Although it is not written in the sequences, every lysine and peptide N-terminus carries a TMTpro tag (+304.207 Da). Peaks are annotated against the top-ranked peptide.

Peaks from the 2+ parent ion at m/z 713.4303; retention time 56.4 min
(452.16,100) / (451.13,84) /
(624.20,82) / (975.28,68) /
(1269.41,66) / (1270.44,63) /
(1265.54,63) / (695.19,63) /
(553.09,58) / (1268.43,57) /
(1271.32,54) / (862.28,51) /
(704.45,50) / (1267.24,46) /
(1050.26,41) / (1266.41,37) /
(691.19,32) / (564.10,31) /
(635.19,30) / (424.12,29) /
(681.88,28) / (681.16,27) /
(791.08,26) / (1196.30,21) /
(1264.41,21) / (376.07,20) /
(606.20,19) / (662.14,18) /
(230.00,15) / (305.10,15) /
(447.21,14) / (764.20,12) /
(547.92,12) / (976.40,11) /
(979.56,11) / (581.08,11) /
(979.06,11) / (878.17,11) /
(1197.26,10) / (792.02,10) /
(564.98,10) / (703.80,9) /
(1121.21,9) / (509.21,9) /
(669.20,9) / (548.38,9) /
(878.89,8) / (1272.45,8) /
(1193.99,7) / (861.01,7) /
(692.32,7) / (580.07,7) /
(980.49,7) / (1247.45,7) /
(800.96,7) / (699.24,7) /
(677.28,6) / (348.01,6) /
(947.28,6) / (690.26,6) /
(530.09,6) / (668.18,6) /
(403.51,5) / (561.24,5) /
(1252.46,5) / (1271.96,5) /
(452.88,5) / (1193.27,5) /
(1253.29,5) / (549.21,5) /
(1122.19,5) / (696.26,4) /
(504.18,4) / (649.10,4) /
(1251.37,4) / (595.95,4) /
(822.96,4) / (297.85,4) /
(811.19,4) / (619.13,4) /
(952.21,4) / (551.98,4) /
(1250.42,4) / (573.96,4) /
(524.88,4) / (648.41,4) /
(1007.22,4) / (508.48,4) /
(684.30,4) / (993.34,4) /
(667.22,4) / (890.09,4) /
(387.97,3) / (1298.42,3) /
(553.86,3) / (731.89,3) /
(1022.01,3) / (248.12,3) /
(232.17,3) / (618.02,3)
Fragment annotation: 451.13 is y1 +K, 791.08 is y4 +LIN, 878.17 is y5 +S, 1050.26 is y7 +DG, 376.07 is b1 +A, 547.92 is b3 +DG, 635.19 is b4 +S, 975.28 is b7 +LIN, 530.09 is b3-18, 348.01 is a1, 704.45 is precursor-18^2, 792.02 is y4 isotope, 976.40 is b7 isotope
Sequences that fit:
* ADGSLINK (confidence 0.75)
Measured neutral mass: 1424.846 Da

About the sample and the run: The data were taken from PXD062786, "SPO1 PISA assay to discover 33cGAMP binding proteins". Taxonomy: Bacillus phage SPO1. Sample details: material: phage-infected cell lysate; extract: soluble protein after heat treatment (PISA); multiplexed conditions: buffer control, 3′3′-cGAMP 200 µM, 3′3′-cGG 200 µM; heat gradient 48–58 °C. Proteolysis: trypsin. Acquired on Orbitrap Eclipse with CID. Expect fragment mass errors of up to 0.5 m/z.